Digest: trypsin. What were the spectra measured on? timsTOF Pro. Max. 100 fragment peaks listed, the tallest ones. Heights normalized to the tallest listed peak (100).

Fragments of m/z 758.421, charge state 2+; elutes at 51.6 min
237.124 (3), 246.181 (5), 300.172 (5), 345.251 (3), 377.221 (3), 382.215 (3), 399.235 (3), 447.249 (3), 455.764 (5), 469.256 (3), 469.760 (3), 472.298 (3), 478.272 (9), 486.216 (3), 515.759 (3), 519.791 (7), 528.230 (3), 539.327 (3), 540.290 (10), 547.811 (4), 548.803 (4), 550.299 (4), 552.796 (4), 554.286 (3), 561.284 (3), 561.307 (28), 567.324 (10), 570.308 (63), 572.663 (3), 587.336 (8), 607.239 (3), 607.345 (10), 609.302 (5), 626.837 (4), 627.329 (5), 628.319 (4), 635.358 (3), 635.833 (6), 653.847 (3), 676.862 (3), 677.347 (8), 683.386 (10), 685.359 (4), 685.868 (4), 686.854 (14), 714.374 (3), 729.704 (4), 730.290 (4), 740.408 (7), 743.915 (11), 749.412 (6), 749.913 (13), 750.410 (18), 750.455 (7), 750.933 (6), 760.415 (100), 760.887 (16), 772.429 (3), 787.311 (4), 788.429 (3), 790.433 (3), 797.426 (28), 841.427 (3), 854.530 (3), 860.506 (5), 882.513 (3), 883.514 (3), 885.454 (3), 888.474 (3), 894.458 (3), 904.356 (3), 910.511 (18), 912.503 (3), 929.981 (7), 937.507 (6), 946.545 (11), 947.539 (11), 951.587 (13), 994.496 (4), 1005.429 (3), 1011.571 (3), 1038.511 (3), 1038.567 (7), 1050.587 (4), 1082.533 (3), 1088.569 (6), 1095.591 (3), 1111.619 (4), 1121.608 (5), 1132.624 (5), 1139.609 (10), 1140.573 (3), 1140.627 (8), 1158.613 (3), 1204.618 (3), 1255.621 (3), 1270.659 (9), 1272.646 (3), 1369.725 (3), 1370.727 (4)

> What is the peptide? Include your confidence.
RNIADLGGLQTMVK
Confidence in the match: confident

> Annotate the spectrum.
246.181 → y2
377.221 → y3
478.272 → y4
946.545 → y9
1132.624 → y11
570.308 → b5
683.386 → b6
740.408 → b7
797.426 → b8
910.511 → b9
455.764 → b9^2
1038.567 → b10
519.791 → b10^2
1139.609 → b11
1270.659 → b12
635.833 → b12^2
1369.725 → b13
685.359 → b13^2
447.249 → b9-17^2
1121.608 → b11-18
561.307 → b11-18^2
626.837 → b12-18^2
627.329 → b12-17^2
676.862 → b13-17^2
882.513 → a9
1111.619 → a11
749.412 → p-18^2
749.913 → p-17^2
750.410 → p-17^2+i
1370.727 → b13+i

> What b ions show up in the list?
b5, b6, b7, b8, b9, b10, b11, b12 and b13.

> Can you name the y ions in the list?
y2, y3, y4, y9 and y11.